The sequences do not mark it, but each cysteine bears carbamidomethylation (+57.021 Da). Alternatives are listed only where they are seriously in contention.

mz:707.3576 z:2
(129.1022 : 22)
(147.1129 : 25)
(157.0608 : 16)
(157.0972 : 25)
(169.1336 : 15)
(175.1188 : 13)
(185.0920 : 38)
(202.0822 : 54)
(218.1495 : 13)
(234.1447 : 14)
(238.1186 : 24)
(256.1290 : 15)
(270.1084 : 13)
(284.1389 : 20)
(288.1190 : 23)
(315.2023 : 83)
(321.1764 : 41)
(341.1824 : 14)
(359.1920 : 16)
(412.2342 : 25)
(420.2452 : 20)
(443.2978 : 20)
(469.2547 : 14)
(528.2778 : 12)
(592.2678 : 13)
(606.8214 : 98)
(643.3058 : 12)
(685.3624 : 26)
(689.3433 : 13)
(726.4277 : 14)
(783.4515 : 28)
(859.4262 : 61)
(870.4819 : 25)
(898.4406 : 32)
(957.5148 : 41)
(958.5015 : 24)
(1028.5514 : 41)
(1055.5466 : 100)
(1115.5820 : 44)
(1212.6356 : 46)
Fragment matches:
147.1129 → y1 +K
218.1495 → y2 +A
315.2023 → y3 +P
443.2978 → y4 +K
726.4277 → y6 +PW
783.4515 → y7 +G
870.4819 → y8 +S
957.5148 → y9 +S
1028.5514 → y10 +A
1115.5820 → y11 +S
1212.6356 → y12 +P
606.8214 → y12^2
202.0822 → b2 +SN
129.1022 → y1-18
157.0972 → internal PS-28
185.0920 → internal PS
238.1186 → internal PSA-18
256.1290 → internal PSA
284.1389 → internal PW
412.2342 → internal PWK
469.2547 → internal GPWK
Match: SNPSASSGPWKPAK
ID confidence: confident, 99%
Also possible: none found
PTMs: none | Theoretical neutral mass: 1412.7048 Da | Mass error: -3.0 ppm | Explained intensity: 60% | Bond coverage: 11 of 13 | From protein: Chromosome alignment-maintaining phosphoprotein 1 (CHAMP1, Q96JM3) | Position in protein: 325-338 | Species: Homo sapiens | Order not shown by the fragments: S1-N2, P9-W10

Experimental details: The sample originates from Homo sapiens. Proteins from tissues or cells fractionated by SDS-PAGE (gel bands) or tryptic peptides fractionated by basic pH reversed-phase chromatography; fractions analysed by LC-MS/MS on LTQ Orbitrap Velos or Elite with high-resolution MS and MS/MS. Sample conditions: clinical group: histologically normal; time: adult; material: natural killer cells; extract: SDS-PAGE gel protein fractionation; method: gel fractionation, LTQ Orbitrap Elite; fraction: 07. Peptides were produced with trypsin as the protease. Frag. method: HCD.